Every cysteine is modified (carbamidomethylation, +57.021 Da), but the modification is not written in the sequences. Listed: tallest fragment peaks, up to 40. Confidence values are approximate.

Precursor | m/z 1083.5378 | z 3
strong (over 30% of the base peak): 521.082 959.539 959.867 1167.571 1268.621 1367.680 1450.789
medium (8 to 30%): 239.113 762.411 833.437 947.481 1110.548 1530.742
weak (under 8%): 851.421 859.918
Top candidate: HTLGLFKLDSEFDNTYVTGYNAGTNTLTR [0.90]
Observed mass: 3247.592 Da
Annotation: 1268.62 = y_12, 1167.57 = y_11, 1367.68 = y_13, 947.48 = y_9, 762.41 = y_7, 1110.55 = y_10, 1530.74 = y_14, 239.11 = b_2, 833.44 = y_8, 851.42 = b_15-NH3++, 859.92 = b_15++

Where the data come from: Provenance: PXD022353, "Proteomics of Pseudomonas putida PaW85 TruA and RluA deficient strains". The biological material was derived from Pseudomonas putida KT2440. Conditions of this sample: strain: PaW85 (KT2440 isogenic); material: whole cells; genotype: rluA deletion; medium: M9 glucose + casamino acids; time: mid-log phase. The digesting enzyme was trypsin. Spectrometer: LTQ Orbitrap XL.